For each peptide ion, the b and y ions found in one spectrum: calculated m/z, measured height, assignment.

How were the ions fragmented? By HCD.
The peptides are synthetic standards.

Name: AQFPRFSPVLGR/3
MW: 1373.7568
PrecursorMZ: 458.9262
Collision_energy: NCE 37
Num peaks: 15
175.119 21 y1
200.103 31 b2
232.140 8 y2
271.176 3 y5^2+
345.224 22 y3
347.171 2 b3
444.293 11 y4
466.277 6 y8^2+
514.804 65 y9^2+
541.346 27 y5
588.338 100 y10^2+
628.378 13 y6
652.367 11 y11^2+
775.446 27 y7
834.426 3 b7

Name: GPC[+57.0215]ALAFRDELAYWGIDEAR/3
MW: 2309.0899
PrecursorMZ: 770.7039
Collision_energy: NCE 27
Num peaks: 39
155.081 6 b2
175.119 3 y1
246.156 7 y2
315.112 16 b3
375.199 10 y3
386.149 12 b4
423.709 12 y7^2+
490.226 14 y4
494.737 2 b9^2+
499.233 10 b5
505.241 9 y8^2+
540.759 1 y9^2+
559.258 13 b10^2+
570.270 6 b6
603.310 16 y5
615.800 14 b11^2+
651.319 25 b12^2+
660.331 100 y6
717.339 1 b7
732.851 13 b13^2+
797.386 6 y13^2+
825.890 7 b14^2+
846.410 70 y7
854.401 7 b15^2+
870.921 17 y14^2+
873.440 3 b8
906.439 44 y15^2+
962.981 38 y16^2+
988.467 1 b9
998.500 37 y17^2+
1009.474 30 y8
1032.978 2 b18^2+
1078.515 22 y18^2+
1080.511 20 y9
1117.510 7 b10
1193.595 4 y10
1230.594 7 b11
1301.631 23 b12
1464.694 18 b13

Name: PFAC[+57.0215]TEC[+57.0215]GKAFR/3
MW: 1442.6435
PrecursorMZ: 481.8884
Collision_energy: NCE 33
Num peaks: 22
175.119 20 y1
245.128 36 b2
261.163 1 y4^2+
289.674 3 y5^2+
316.166 12 b3
322.187 16 y2
369.689 22 y6^2+
393.224 49 y3
434.211 6 y7^2+
484.735 32 y8^2+
521.319 13 y4
564.750 94 y9^2+
577.244 3 b5
578.341 55 y5
600.268 100 y10^2+
673.803 58 y11^2+
706.286 2 b6
738.372 76 y6
867.414 50 y7
968.462 82 y8
1128.492 23 y9
1199.530 5 y10

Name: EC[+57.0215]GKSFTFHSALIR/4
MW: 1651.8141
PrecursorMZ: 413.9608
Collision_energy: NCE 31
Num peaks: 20
175.119 23 y1
201.147 1 y3^2+
288.203 17 y2
290.081 1 b2
348.711 68 y6^2+
401.287 25 y3
422.245 22 y7^2+
436.247 3 y11^3+
455.254 12 y12^3+
472.324 31 y4
472.769 37 y8^2+
508.598 8 y13^3+
546.303 17 y9^2+
559.356 100 y5
589.819 36 y10^2+
653.867 2 y11^2+
682.378 2 y12^2+
696.415 40 y6
843.484 10 y7
944.531 6 y8